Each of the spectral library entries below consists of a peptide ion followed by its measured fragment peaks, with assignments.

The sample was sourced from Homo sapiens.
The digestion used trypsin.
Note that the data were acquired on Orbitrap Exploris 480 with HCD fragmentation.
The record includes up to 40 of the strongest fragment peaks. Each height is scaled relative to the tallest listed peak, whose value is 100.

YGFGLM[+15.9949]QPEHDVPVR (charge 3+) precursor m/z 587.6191
120.081 43 immonium F
129.102 10
136.076 100 immonium Y
143.118 14 int(GL-CO)
147.113 8
171.113 6 int(GL)
173.128 6
175.119 10 y1
193.097 8 a2
199.181 10
213.033 12
221.092 16 b2
227.175 7
227.293 37
227.301 15
265.118 13
293.113 13
342.202 10
371.240 11 y3
470.309 11 y4
474.751 7 y8++
494.242 6
514.258 10 y13+++
579.294 9
585.334 6 y5
612.296 12 y10++
665.351 7 y12-CH4SO++
668.838 8 y11++
697.348 38 y12++
738.885 6 y13-CH4SO++
767.393 7 y14-CH4SO++
770.882 16 y13++
799.393 22 y14++
847.415 15
880.480 8
881.480 21
947.495 10
948.492 25 y8
1005.485 10
1010.523 11
Confidence: very high, 99%

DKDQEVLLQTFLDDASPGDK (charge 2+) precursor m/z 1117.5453
124.172 14
124.228 21
129.102 15 y1-H2O
138.055 34
168.066 12
204.087 25
227.294 100
227.302 17
280.166 18
359.156 14 b3
379.198 24
416.214 96 y4
454.733 15
472.205 14 int(DQEV)
503.247 31 y5
508.240 14
574.283 24 y6
616.258 19 b5
665.257 22
689.309 25 y7
715.326 37 b6
736.294 74
804.336 25 y8
828.410 41 b7
849.380 13
862.354 33
908.459 70
917.422 19 y9
941.494 40 b8
961.421 35
1060.482 20
1064.489 28 y10
1069.553 27 b9
1108.542 16 p-H2O++
1109.037 41 p-NH3++
1131.527 23
1149.602 15
1165.538 49 y11
1170.599 13 b10
1176.531 27
Confidence: very high, 99%

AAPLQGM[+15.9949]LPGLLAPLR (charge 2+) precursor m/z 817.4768
175.119 4 y1
183.149 15 int(PL-CO)
211.144 10 int(PL)
227.292 6
227.300 9
228.171 3
240.134 11 b3
316.097 4
325.224 4 a4
333.123 3 int(QGM[+15.9949])
339.203 26 int(PLQ)
353.218 5 b4
385.256 20 y3
410.240 3 int(APLQ)
456.293 14 y4
481.277 5 b5
543.260 6 int(PLQGM[+15.9949])
569.378 7 y5
592.346 3
628.349 4
632.366 6
641.371 7 y12++
656.344 12 int(PLQGM[+15.9949]L)
685.334 4 b7
714.440 10 y14-CH4SO++
714.942 11 y14-CH4SO++ M+1
737.927 7 y14-NH3++
738.429 8 y14-NH3++ M+1
739.483 4 y7
746.440 87 y14++
746.941 100 y14++ M+1
782.460 3
785.478 3 p-CH4SO++
798.418 8 b8
836.535 70 y8
949.619 15 y9
1089.678 14 y11-CH4SO
1096.654 6 y10
1108.623 3
1153.676 33 y11
Confidence: very high, 99%